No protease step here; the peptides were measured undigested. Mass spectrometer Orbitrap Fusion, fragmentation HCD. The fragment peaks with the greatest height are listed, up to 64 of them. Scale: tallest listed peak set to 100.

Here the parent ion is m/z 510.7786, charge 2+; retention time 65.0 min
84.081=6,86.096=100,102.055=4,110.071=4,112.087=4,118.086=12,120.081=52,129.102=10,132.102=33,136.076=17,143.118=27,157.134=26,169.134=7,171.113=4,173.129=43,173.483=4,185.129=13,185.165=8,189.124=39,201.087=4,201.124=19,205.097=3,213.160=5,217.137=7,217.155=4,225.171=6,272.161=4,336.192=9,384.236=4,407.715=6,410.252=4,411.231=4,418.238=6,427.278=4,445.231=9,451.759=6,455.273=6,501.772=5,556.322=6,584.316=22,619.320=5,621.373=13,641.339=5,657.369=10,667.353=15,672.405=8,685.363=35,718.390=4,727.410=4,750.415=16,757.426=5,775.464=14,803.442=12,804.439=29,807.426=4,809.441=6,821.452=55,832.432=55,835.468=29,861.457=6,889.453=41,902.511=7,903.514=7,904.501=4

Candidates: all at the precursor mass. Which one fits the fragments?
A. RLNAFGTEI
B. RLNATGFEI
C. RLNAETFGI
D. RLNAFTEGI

The answer is C, RLNAETFGI.

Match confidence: 99%
Interpreted peaks:
y1+ 132.102
y2+ 189.124
y3+ 336.192
b3+ 384.236
b4+ 455.273
b5+ 584.316
b6+ 685.363
b7+ 832.432
b8+ 889.453
b8++ 445.231
y2-H2O+ 171.113
b6-H2O+ 667.353
b7-H2O++ 407.715
a4+ 427.278
a5+ 556.322
a6+ 657.369
a7+ 804.439
a8+ 861.457
prec-H2O++ 501.772
int(AE) 201.087
int(FG) 205.097
immonium L/I 86.096
immonium E 102.055
immonium R-NH3 112.087
immonium F 120.081
Likely also present: SLAEGRLYL (2+, m/z 511.29): b2+ 201.124, b3+ 272.161, y5+ 621.373, b7+ 727.410, y6+ 750.415, y7+ 821.452